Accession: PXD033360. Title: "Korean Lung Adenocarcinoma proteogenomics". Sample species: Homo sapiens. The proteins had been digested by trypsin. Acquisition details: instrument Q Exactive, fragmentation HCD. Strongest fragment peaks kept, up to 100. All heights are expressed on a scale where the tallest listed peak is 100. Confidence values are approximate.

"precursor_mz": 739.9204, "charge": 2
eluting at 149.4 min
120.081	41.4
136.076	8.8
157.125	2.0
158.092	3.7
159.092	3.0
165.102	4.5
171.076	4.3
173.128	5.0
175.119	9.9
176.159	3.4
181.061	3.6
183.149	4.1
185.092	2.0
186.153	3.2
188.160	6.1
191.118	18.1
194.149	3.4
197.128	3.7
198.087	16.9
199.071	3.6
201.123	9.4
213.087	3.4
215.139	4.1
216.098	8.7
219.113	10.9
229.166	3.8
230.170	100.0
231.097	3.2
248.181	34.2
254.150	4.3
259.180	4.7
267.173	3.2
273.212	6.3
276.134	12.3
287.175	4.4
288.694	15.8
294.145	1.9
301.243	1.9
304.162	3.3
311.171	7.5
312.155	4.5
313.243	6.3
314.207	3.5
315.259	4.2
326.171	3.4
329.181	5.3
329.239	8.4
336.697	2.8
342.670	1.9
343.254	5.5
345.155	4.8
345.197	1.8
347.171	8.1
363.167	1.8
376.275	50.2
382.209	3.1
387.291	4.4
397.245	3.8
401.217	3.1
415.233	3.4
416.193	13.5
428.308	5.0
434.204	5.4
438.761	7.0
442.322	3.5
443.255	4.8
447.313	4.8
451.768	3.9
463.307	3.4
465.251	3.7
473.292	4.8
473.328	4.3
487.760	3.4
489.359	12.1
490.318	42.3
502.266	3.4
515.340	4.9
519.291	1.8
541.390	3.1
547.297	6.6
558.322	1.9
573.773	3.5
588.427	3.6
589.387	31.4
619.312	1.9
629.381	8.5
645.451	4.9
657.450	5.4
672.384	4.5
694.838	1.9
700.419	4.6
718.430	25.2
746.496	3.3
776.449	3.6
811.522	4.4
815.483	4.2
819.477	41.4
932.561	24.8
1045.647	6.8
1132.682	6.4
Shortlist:
#1 AFQSLLTEVNK[+229.1629], 0.99
Chemical formula: C64[13C]4H112N15[15N]O20
Calculated monoisotopic mass: 1477.8343 Da
Share of listed intensity explained: 61%
From protein: Serpin B9 (SERPINB9, P50453)
Species: Homo sapiens
Observed mass: 1477.826 Da
Order not fixed by the main ion series: A1-F2
Fragment matches: 120.081 immonium F, 173.128 internal SL-CO, 191.118 a2, 197.128 internal LT-H2O, 198.087 internal QS-H2O, 201.123 internal SL, 213.087 internal TE-H2O, 215.139 internal LT, 216.098 internal QS, 219.113 b2, 230.170 intact tag, 231.097 internal TE, 276.134 internal FQ, 311.171 internal QSL-H2O, 314.207 internal SLL, 329.181 internal QSL, 345.155 internal FQS-H2O, 347.171 b3, 363.167 internal FQS, 376.275 y1, 416.193 b4-H2O, 434.204 b4, 473.292 y2-NH3, 490.318 y2, 589.387 y3, 700.419 y4-H2O, 718.430 y4, 819.477 y5, 932.561 y6, 1045.647 y7, 1132.682 y8